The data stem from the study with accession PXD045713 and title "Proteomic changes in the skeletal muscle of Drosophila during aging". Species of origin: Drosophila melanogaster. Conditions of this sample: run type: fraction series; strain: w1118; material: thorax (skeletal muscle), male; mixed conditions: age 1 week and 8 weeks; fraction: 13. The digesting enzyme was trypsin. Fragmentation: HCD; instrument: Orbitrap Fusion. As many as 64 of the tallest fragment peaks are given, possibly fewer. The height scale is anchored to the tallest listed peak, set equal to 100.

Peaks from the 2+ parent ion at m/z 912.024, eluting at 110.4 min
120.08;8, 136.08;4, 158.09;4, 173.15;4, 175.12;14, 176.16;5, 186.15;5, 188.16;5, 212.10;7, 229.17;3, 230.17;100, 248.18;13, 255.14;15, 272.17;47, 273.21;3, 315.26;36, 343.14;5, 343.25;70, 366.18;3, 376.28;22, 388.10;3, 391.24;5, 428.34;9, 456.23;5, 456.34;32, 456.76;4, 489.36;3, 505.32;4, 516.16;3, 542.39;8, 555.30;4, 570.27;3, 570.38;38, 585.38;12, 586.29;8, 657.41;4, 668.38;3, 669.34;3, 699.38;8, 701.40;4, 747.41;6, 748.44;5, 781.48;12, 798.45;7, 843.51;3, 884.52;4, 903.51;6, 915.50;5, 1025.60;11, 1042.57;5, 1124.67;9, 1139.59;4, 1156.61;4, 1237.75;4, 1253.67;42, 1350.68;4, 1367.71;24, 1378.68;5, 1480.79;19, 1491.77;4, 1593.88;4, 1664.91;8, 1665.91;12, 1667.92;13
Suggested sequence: [TMT6plex]-LINPNMLVLGQEPR
Certainty: firm
Close rivals: none
Modified residues: a TMT 6/10/11-plex tag on the N-terminus; Formula: C78[13C]4H140N21[15N]O22S; Calculated monoisotopic mass: 1822.0338 Da; Organism: Drosophila melanogaster; Order taken from the database: M6-L7, G10-E12
Peak annotations:
y1	175.12
y2	272.17
y5	586.29
y6	699.38
y7	798.45
y9	1042.57
y10	1156.61
y11	1253.67
y12	1367.71
y13	1480.79
b1	343.25
b2	456.34
b3	570.38
b5	781.48
b7	1025.60
b8	1124.67
b9	1237.75
y1-NH3	158.09
y2-NH3	255.14
y10-NH3	1139.59
y12-NH3	1350.68
a1	315.26
a2	428.34
a3	542.39
parent-NH3++	903.51
int(NP)	212.10
int(PNM)	343.14
int(PNML)	456.23
int(PNMLV)	555.30
int(PNMLVL)	668.38
tag ion	230.17